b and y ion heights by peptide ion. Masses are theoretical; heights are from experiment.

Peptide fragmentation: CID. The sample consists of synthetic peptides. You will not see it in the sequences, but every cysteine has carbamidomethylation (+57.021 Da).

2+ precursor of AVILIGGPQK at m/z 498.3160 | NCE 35
147.113   0.025 = y1, 171.113   0.121 = b2, 243.637   0.001 = y5++, 275.171   0.007 = y2, 284.197   0.342 = b3, 300.179   0.002 = y6++,
372.224   0.088 = y3, 397.281   0.620 = b4, 413.263   0.615 = y8++, 429.246   0.526 = y4, 486.267   1.000 = y5, 510.365   0.699 = b5,
567.386   0.470 = b6, 599.351   0.695 = y6, 624.408   0.086 = b7, 712.435   0.548 = y7, 721.461   0.020 = b8, 825.519   0.488 = y8,
849.519   0.241 = b9, 924.588   0.002 = y9

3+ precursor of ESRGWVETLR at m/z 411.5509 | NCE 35
175.119   0.130 = y1, 187.095   0.019 = b3++, 195.129   0.021 = y3++, 215.606   0.010 = b4++, 217.082   0.004 = b2, 259.650   0.139 = y4++,
288.203   0.064 = y2, 308.646   0.047 = b5++, 309.184   0.156 = y5++, 358.180   0.101 = b6++, 373.183   0.013 = b3, 389.251   0.587 = y3,
402.224   0.056 = y6++, 422.701   0.024 = b7++, 430.204   0.015 = b4, 473.225   0.016 = b8++, 518.293   1.000 = y4, 529.767   0.009 = b9++,
552.301   0.032 = y9++, 616.284   0.030 = b5, 617.362   0.094 = y5, 715.352   0.024 = b6, 844.395   0.002 = b7, 1016.564   0.001 = y8

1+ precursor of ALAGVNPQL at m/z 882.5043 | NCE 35
256.166   0.007 = b3, 260.160   0.023 = y2, 313.187   0.036 = b4, 357.213   1.000 = y3, 412.255   0.121 = b5, 471.256   0.882 = y4,
526.298   0.972 = b6, 570.325   0.027 = y5, 623.351   0.093 = b7, 627.346   0.210 = y6, 698.383   0.712 = y7, 751.410   0.586 = b8,
811.467   0.015 = y8

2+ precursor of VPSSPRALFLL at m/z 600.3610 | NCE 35
197.128   0.032 = b2, 245.186   0.101 = y2, 284.160   0.019 = b3, 371.193   0.037 = b4, 392.254   0.032 = y3, 404.737   0.011 = b8++,
415.268   0.016 = y7++, 468.245   0.009 = b5, 478.272   0.098 = b9++, 502.300   0.023 = y9++, 505.338   0.004 = y4, 534.814   0.692 = b10++,
550.827   1.000 = y10++, 576.376   0.012 = y5, 624.346   0.017 = b6, 695.383   0.013 = b7, 732.477   0.005 = y6, 808.468   0.120 = b8,
829.529   0.141 = y7, 916.561   0.060 = y8, 955.536   0.242 = b9, 1003.594   0.219 = y9, 1068.620   0.065 = b10, 1100.646   0.040 = y10

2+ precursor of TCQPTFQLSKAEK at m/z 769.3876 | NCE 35
262.086   0.093 = b2, 276.155   0.013 = y2, 338.205   0.004 = y6++, 347.193   0.056 = y3, 390.144   0.086 = b3, 402.235   0.003 = y7++,
475.287   0.039 = y4, 487.197   0.008 = b4, 526.293   0.015 = y9++, 562.320   0.106 = y5, 574.819   0.051 = y10++, 588.245   0.015 = b5,
596.295   0.005 = b10++, 631.814   0.037 = b11++, 638.848   0.115 = y11++, 675.404   0.106 = y6, 696.335   0.039 = b12++, 718.864   0.100 = y12++,
735.313   0.063 = b6, 803.462   0.067 = y7, 863.372   0.019 = b7, 950.531   0.077 = y8, 976.456   0.031 = b8, 1051.578   0.059 = y9,
1063.488   0.019 = b9, 1148.631   1.000 = y10, 1191.583   0.020 = b10, 1262.620   0.041 = b11, 1276.690   0.103 = y11, 1391.662   0.073 = b12

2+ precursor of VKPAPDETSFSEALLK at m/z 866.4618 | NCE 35
260.197   0.006 = y2, 325.223   0.037 = b3, 373.281   0.008 = y3, 396.261   0.008 = b4, 444.318   0.023 = y4, 463.235   0.002 = b9++,
493.313   0.002 = b5, 498.274   0.003 = y9++, 573.361   0.009 = y5, 580.285   0.002 = b11++, 608.340   0.016 = b6, 620.309   0.006 = y11++,
660.393   0.036 = y6, 668.835   0.486 = y12++, 680.325   0.012 = b13++, 704.354   0.043 = y13++, 736.867   0.023 = b14++, 737.383   0.020 = b7,
752.880   1.000 = y14++, 793.409   0.006 = b15++, 807.461   0.024 = y7, 816.928   0.077 = y15++, 838.430   0.035 = b8, 894.493   0.033 = y8,
925.463   0.006 = b9, 995.541   0.042 = y9, 1072.531   0.002 = b10, 1124.583   0.049 = y10, 1159.563   0.002 = b11, 1239.610   0.014 = y11,
1288.606   0.009 = b12, 1336.663   0.194 = y12, 1359.643   0.014 = b13, 1407.700   0.018 = y13, 1472.727   0.017 = b14, 1504.753   0.187 = y14,
1585.811   0.011 = b15

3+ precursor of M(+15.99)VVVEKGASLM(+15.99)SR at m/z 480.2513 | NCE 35
175.119   0.020 = y1, 205.097   0.002 = y3++, 247.111   0.096 = b2, 261.639   0.017 = y4++, 262.151   0.017 = y2, 305.155   0.020 = y5++,
340.673   0.005 = y6++, 346.180   0.148 = b3, 351.696   0.015 = b6++, 369.184   0.017 = y7++, 380.207   0.022 = b7++, 409.186   0.056 = y3,
415.726   0.034 = b8++, 433.232   0.048 = y8++, 445.248   0.056 = b4, 459.242   0.954 = b9++, 497.753   0.251 = y9++, 515.784   0.017 = b10++,
522.270   0.039 = y4, 547.287   0.352 = y10++, 574.291   0.088 = b5, 589.301   0.120 = b11++, 596.821   0.746 = y11++, 609.302   0.062 = y5,
632.817   0.380 = b12++, 646.356   1.000 = y12++, 680.340   0.014 = y6, 702.385   0.011 = b6, 737.361   0.035 = y7, 759.407   0.008 = b7,
830.444   0.028 = b8, 865.456   0.002 = y8, 917.476   0.001 = b9, 994.499   0.001 = y9, 1177.596   0.001 = b11

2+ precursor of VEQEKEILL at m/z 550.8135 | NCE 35
229.118   0.125 = b2, 245.186   0.247 = y2, 308.207   0.001 = y5++, 357.177   0.055 = b3, 358.270   0.031 = y3, 372.182   0.005 = b6++,
372.729   0.001 = y6++, 428.724   0.146 = b7++, 436.758   0.162 = y7++, 485.266   1.000 = b8++, 486.219   0.431 = b4, 487.313   0.053 = y4,
501.279   0.024 = y8++, 614.314   0.057 = b5, 615.408   0.070 = y5, 743.357   0.307 = b6, 744.450   0.105 = y6, 856.441   0.845 = b7,
872.509   0.297 = y7, 969.525   0.528 = b8, 1001.551   0.016 = y8

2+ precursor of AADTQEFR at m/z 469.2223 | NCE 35
143.081   0.139 = b2, 175.119   0.089 = y1, 258.108   0.171 = b3, 290.148   0.026 = y4++, 322.187   0.277 = y2, 340.672   0.042 = y5++,
359.156   0.263 = b4, 398.185   0.308 = y6++, 433.704   0.157 = y7++, 451.230   0.824 = y3, 487.215   0.145 = b5, 579.289   0.479 = y4,
616.257   0.138 = b6, 680.336   0.391 = y5, 763.326   0.081 = b7, 795.363   1.000 = y6, 866.400   0.022 = y7

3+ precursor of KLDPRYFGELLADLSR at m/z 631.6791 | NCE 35
179.110   0.002 = b3++, 188.121   0.001 = y3++, 242.186   0.057 = b2, 262.151   0.033 = y2, 281.153   0.006 = y5++, 305.687   0.008 = b5++,
357.213   0.906 = b3, 375.235   0.544 = y3, 387.219   0.029 = b6++, 394.237   0.026 = y7++, 454.266   0.021 = b4, 458.759   0.018 = y8++,
460.753   0.037 = b7++, 489.264   0.021 = b8++, 490.262   0.358 = y4, 553.785   0.256 = b9++, 560.803   0.051 = y10++, 561.299   0.836 = y5,
610.327   0.290 = b10++, 610.367   0.290 = b5, 642.335   0.010 = y11++, 666.869   0.606 = b11++, 674.383   0.503 = y6, 702.388   0.255 = b12++,
720.386   0.225 = y12++, 759.901   0.184 = b13++, 773.430   0.038 = b6, 787.467   0.174 = y7, 816.443   0.078 = b14++, 826.426   0.429 = y14++,
859.959   0.024 = b15++, 882.968   1.000 = y15++, 916.510   0.025 = y8, 920.499   0.029 = b7, 973.531   0.047 = y9, 977.520   0.064 = b8,
1106.563   0.045 = b9, 1120.600   0.013 = y10, 1219.647   0.026 = b10, 1283.663   0.016 = y11, 1332.731   0.002 = b11, 1403.768   0.001 = b12

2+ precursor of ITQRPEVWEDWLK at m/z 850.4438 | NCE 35
260.197   0.047 = y2, 343.198   0.005 = b3, 363.201   0.004 = b6++, 446.276   0.356 = y3, 488.250   0.003 = y7++, 499.299   0.129 = b4,
505.775   0.029 = b8++, 552.772   0.003 = y8++, 561.303   0.207 = y4, 570.296   0.046 = b9++, 596.352   0.016 = b5, 601.298   0.016 = y9++,
627.809   0.120 = b10++, 679.349   0.027 = y10++, 690.346   0.081 = y5, 720.849   0.264 = b11++, 725.394   0.227 = b6, 743.378   0.056 = y11++,
777.391   0.132 = b12++, 793.902   0.038 = y12++, 824.462   0.320 = b7, 876.425   0.127 = y6, 975.493   0.117 = y7, 1010.542   0.193 = b8,
1104.536   0.009 = y8, 1139.584   0.352 = b9, 1201.589   0.188 = y9, 1254.611   1.000 = b10, 1357.690   0.010 = y10, 1440.691   0.291 = b11,
1485.749   0.003 = y11, 1553.775   0.298 = b12, 1586.796   0.001 = y12

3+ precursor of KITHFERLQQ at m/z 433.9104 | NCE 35
121.597   0.001 = b2++, 147.076   0.215 = y1, 172.121   0.002 = b3++, 240.650   0.067 = b4++, 242.186   0.028 = b2, 272.664   0.008 = y4++,
275.135   0.024 = y2, 314.184   0.049 = b5++, 337.185   0.019 = y5++, 343.234   0.030 = b3, 378.706   0.039 = b6++, 388.219   0.049 = y3,
410.719   0.306 = y6++, 456.756   0.096 = b7++, 479.249   0.246 = y7++, 480.293   0.265 = b4, 513.298   0.266 = b8++, 529.773   0.698 = y8++,
544.320   0.175 = y4, 577.327   0.664 = b9++, 586.315   1.000 = y9++, 627.361   0.008 = b5, 673.363   0.240 = y5, 756.404   0.010 = b6,
820.431   0.205 = y6, 912.505   0.042 = b7, 957.490   0.012 = y7, 1025.589   0.034 = b8, 1058.538   0.001 = y8

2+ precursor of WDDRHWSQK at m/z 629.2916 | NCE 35
275.171   0.031 = y2, 287.124   0.003 = b4++, 302.114   0.011 = b2, 343.174   0.004 = y5++, 362.203   0.082 = y3, 417.140   0.025 = b3,
421.225   0.108 = y6++, 448.694   0.030 = b6++, 478.738   1.000 = y7++, 492.210   0.059 = b7++, 536.252   0.057 = y8++, 548.283   0.140 = y4,
556.239   0.291 = b8++, 573.242   0.078 = b4, 685.342   0.055 = y5, 710.300   0.094 = b5, 841.443   0.070 = y6, 896.380   0.147 = b6,
956.470   0.020 = y7, 983.412   0.077 = b7, 1071.497   0.007 = y8, 1111.470   0.067 = b8

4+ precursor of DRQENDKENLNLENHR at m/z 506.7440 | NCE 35
142.745   0.001 = y3+++, 156.593   0.010 = y2++, 175.119   0.116 = y1, 213.614   0.095 = y3++, 223.454   0.006 = y5+++, 261.468   0.001 = y6+++,
265.122   0.014 = b4++, 272.135   0.074 = b2, 278.135   0.060 = y4++, 296.139   0.020 = b7+++, 299.163   0.018 = y7+++, 312.178   0.129 = y2,
322.143   0.042 = b5++, 334.677   0.143 = y5++, 337.177   0.009 = y8+++, 339.153   0.037 = b8+++, 377.167   0.024 = b9+++, 379.657   0.026 = b6++,
380.191   0.040 = y9+++, 391.699   0.131 = y6++, 400.194   0.157 = b3, 422.890   0.240 = y10+++, 426.221   1.000 = y3, 443.704   0.083 = b7++,
448.241   0.075 = y7++, 452.876   0.196 = b11+++, 461.232   0.088 = y11+++, 490.571   0.118 = b12+++, 508.226   0.010 = b8++, 529.237   0.255 = b4,
533.585   0.041 = b13+++, 555.263   0.863 = y4, 565.247   0.540 = b9++, 569.784   0.150 = y9++, 571.599   0.040 = b14+++, 617.286   0.091 = b15+++,
621.789   0.606 = b10++, 633.831   0.081 = y10++, 643.279   0.169 = b5, 668.347   0.446 = y5, 678.811   0.836 = b11++, 691.345   0.034 = y11++,
735.353   0.244 = b12++, 748.366   0.026 = y12++, 758.306   0.282 = b6, 782.390   0.151 = y6, 799.874   0.108 = b13++, 856.895   0.029 = b14++,
886.401   0.029 = b7, 895.474   0.005 = y7, 925.425   0.002 = b15++, 1009.517   0.002 = y8, 1015.444   0.016 = b8, 1129.487   0.004 = b9,
1138.560   0.001 = y9, 1242.571   0.001 = b10, 1356.614   0.001 = b11